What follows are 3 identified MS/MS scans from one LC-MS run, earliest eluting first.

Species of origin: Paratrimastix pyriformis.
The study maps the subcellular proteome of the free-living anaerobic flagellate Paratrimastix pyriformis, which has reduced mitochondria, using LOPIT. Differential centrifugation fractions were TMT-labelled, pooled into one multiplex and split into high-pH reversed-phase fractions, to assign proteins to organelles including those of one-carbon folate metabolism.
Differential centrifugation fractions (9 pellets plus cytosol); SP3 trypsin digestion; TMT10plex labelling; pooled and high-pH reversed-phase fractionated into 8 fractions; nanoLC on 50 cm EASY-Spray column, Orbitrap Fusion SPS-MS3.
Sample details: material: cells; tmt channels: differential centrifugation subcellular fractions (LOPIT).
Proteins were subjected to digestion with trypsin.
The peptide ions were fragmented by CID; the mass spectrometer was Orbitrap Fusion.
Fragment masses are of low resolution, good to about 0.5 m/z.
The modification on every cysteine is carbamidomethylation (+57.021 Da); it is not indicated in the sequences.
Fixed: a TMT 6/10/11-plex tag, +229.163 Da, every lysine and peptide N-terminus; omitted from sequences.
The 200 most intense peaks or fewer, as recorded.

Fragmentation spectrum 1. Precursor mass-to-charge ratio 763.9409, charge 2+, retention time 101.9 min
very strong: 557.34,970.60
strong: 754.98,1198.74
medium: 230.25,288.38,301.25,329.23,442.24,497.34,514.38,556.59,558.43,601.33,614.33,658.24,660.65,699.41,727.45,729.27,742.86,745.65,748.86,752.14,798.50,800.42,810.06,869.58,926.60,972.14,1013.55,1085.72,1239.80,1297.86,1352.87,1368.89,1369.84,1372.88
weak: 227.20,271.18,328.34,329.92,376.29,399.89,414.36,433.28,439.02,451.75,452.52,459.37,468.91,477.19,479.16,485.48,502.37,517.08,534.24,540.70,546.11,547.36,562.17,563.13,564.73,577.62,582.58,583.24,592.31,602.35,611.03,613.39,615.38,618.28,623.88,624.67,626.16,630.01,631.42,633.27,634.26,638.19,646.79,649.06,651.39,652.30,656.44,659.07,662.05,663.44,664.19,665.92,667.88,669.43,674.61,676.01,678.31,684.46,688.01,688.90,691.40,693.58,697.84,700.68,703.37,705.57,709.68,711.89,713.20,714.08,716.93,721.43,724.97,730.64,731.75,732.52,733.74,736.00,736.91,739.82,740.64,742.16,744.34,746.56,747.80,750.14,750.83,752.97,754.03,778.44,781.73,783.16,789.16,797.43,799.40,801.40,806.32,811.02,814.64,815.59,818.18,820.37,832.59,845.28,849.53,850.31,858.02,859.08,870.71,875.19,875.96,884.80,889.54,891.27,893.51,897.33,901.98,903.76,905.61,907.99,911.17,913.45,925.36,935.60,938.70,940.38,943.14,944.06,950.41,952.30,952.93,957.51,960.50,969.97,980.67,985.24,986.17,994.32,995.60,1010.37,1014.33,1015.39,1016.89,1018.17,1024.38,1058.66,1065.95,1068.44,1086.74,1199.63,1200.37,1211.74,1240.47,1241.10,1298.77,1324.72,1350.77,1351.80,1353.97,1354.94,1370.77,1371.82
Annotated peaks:
288.38 → y2
514.38 → y4
601.33 → y5
658.24 → y6
729.27 → y7
800.42 → y8
913.45 → y9
970.60 → y10
1085.72 → y11
1198.74 → y12
329.23 → b1
442.24 → b2
557.34 → b3
614.33 → b4
727.45 → b5
798.50 → b6
869.58 → b7
926.60 → b8
1013.55 → b9
1239.80 → b11
1352.87 → b12
271.18 → y2-NH3
497.34 → y4-NH3
995.60 → b9-H2O
301.25 → a1
699.41 → a5
754.98 → precursor-H2O^2
558.43 → b3+i
602.35 → y5+i
615.38 → b4+i
659.07 → y6+i
799.40 → b6+i
801.40 → y8+i
870.71 → b7+i
1086.74 → y11+i
1199.63 → y12+i
1353.97 → b12+i
Candidates:
- VIN[Deamidated]GLAAGSPEIR	99%
Bond coverage: 11 of 12

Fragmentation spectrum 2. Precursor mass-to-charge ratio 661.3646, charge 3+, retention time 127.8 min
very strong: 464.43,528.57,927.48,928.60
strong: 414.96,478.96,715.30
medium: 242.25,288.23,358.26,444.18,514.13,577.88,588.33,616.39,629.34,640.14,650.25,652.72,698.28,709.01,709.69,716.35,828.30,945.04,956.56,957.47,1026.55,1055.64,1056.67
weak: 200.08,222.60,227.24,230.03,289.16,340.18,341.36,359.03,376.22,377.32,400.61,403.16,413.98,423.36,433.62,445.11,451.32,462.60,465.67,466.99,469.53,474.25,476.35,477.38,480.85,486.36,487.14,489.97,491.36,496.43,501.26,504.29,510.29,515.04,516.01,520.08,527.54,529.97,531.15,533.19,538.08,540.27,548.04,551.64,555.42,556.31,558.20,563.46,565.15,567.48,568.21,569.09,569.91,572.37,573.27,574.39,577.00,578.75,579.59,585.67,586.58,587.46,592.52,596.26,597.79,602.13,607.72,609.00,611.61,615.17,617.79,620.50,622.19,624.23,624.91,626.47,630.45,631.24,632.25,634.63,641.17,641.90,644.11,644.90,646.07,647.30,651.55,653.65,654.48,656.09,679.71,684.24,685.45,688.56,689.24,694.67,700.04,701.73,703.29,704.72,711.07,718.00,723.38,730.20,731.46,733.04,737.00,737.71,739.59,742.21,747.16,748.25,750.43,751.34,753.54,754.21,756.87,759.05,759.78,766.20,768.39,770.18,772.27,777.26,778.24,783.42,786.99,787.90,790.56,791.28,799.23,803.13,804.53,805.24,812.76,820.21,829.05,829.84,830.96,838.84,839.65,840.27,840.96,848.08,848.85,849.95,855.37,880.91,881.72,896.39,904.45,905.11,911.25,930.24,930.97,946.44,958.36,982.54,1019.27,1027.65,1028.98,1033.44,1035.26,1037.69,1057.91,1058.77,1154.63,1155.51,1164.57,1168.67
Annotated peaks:
288.23 → y2
588.33 → y5
927.48 → y8
464.43 → y8^2
1026.55 → y9
514.13 → y9^2
577.88 → y10^2
616.39 → b4
715.30 → b5
414.96 → b6^2
956.56 → b7
478.96 → b7^2
1055.64 → b8
528.57 → b8^2
716.35 → b5+i
957.47 → b7+i
1027.65 → y9+i
Candidates:
- AAQ[Deamidated]DVLQVPELNADLR	95%
Bond coverage: 7 of 15

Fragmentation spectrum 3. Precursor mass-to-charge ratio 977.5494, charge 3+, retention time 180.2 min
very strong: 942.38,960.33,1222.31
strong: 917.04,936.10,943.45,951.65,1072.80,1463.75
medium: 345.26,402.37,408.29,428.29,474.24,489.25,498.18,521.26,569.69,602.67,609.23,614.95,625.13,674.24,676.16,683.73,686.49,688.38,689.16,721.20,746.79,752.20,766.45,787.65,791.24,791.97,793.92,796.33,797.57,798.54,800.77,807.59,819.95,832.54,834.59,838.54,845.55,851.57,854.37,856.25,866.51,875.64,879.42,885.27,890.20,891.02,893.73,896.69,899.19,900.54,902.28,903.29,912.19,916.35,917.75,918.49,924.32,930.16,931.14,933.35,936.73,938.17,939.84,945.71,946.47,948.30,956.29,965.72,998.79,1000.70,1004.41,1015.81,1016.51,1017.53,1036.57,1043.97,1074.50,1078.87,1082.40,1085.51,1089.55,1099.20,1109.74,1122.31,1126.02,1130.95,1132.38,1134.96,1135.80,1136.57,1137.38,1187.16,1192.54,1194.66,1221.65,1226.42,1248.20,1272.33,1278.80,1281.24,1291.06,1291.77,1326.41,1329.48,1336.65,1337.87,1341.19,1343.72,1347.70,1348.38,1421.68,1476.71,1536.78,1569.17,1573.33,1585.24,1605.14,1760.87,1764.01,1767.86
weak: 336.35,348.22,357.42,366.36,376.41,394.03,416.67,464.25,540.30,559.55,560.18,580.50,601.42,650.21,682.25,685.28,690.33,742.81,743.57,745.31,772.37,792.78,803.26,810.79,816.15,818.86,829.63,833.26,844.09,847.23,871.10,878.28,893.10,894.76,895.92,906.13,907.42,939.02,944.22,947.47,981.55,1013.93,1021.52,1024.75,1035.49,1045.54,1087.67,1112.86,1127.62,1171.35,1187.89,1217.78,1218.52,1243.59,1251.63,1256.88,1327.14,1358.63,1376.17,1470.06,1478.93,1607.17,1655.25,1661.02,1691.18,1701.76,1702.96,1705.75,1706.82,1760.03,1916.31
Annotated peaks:
489.25 → y2
688.38 → y4
787.65 → y5
900.54 → y6
686.49 → y11^2
948.30 → y16^2
1036.57 → b7
1347.70 → b10
1016.51 → b17^2
1072.80 → b18^2
1122.31 → b19^2
1221.65 → b21^2
936.10 → b15-H2O^2
Candidates:
- TCVAPDYVLVDPSIEAALVQALK	90%
Bond coverage: 7 of 22